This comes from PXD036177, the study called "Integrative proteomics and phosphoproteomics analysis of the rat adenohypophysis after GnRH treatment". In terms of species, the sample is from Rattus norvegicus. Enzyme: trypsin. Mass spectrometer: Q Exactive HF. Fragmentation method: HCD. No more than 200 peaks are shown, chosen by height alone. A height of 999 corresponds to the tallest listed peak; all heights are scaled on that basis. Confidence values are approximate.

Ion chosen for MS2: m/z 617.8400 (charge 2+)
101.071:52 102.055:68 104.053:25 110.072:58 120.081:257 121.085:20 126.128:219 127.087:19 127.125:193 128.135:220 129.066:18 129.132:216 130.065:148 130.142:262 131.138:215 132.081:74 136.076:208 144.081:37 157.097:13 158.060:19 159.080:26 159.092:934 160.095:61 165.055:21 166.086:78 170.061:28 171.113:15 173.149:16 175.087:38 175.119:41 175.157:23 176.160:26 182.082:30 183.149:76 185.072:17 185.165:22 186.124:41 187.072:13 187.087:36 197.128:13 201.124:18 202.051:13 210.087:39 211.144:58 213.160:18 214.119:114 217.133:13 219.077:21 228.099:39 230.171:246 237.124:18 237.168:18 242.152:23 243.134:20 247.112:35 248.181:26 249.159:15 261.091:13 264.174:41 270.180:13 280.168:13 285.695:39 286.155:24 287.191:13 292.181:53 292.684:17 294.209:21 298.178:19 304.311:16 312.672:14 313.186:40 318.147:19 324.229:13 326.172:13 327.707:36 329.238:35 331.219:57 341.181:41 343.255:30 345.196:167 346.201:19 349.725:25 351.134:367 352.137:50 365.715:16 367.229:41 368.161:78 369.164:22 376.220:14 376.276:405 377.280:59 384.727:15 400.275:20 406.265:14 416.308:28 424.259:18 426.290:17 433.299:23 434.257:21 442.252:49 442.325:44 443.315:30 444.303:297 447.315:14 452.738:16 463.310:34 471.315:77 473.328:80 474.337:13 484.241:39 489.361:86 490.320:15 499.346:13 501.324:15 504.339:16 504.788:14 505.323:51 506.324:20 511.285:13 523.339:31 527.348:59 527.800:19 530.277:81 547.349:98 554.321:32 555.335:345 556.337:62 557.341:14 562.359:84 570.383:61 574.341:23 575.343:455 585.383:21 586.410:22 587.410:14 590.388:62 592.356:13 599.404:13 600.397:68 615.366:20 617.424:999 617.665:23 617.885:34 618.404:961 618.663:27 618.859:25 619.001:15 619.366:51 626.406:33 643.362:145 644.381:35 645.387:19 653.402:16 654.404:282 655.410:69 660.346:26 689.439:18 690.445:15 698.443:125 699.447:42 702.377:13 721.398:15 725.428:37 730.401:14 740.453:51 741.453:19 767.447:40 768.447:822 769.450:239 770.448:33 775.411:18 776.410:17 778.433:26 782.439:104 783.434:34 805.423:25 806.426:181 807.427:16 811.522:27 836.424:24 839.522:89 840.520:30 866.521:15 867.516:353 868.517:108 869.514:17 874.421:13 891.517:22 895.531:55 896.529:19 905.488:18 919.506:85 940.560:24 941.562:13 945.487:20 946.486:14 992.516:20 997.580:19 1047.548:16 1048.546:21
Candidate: [TMT6plex]-DPIVNVWY
Conf.: confident, 99%
Mods: a TMT 6/10/11-plex tag on the N-terminus
Chemical formula: C57[13C]4H88N11[15N]O15
Calculated monoisotopic mass: 1233.6597 Da
Intensity explained: 39%
Cleavages seen: 7 of 7
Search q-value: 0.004
Neutral mass: 1233.665 Da
Residues whose order the peaks leave open: none
Assigned peaks:
126.128  reporter
127.125  reporter
128.135  reporter
129.132  reporter
130.142  reporter
131.138  reporter
136.076  imm(Y)
159.092  imm(W)
160.095  imm(W) M+1
182.082  y1+
230.171  tag ion
313.186  int. VNV
345.196  b1+
346.201  b1+ M+1
368.161  y2+
369.164  y2+ M+1
424.259  int. PIVN
442.252  b2+
555.335  b3+
556.337  b3+ M+1
557.341  b3+ M+2
626.406  a4+
654.404  b4+
655.410  b4+ M+1
740.453  a5+
741.453  a5+ M+1
768.447  b5+
769.450  b5+ M+1
770.448  b5+ M+2
839.522  a6+
840.520  a6+ M+1
867.516  b6+
868.517  b6+ M+1
869.514  b6+ M+2